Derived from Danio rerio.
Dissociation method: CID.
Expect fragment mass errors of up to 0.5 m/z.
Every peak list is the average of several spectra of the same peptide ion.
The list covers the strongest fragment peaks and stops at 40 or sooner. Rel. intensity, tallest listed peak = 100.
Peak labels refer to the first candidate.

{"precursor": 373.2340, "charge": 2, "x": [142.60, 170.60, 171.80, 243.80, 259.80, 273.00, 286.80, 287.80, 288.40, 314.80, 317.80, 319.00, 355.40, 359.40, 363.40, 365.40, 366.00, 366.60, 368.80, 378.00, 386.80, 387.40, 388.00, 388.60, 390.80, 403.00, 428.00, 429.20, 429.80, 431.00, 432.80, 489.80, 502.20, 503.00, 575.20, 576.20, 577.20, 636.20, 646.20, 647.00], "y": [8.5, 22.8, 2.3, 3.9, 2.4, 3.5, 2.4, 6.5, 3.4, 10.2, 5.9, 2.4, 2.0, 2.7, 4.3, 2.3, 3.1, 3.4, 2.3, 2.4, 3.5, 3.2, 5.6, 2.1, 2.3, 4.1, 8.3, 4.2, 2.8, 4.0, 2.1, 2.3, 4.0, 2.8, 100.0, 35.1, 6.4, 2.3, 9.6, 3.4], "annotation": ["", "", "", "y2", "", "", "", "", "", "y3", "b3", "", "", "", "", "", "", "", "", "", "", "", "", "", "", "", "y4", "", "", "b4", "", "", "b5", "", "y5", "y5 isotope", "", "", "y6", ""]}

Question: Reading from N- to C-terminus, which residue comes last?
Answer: K, lysine.

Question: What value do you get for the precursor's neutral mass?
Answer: 744.453 Da, from (m/z − 1.00728) × 2.

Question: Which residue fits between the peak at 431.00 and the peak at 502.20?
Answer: A residue mass of 71.04, that of alanine (A), matches the observed gap of 71.20.

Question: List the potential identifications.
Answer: VAFIAPK, highly likely, 90%

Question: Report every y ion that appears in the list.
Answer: y2, y3, y4, y5 and y6.

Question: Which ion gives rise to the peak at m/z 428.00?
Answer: m/z 428.00 corresponds to y4, i.e. the last 4 residues (IAPK), charge 1+.

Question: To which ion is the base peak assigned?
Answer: The peak at m/z 575.20 comes from y5, that is, the last 5 residues (FIAPK), charge 1+.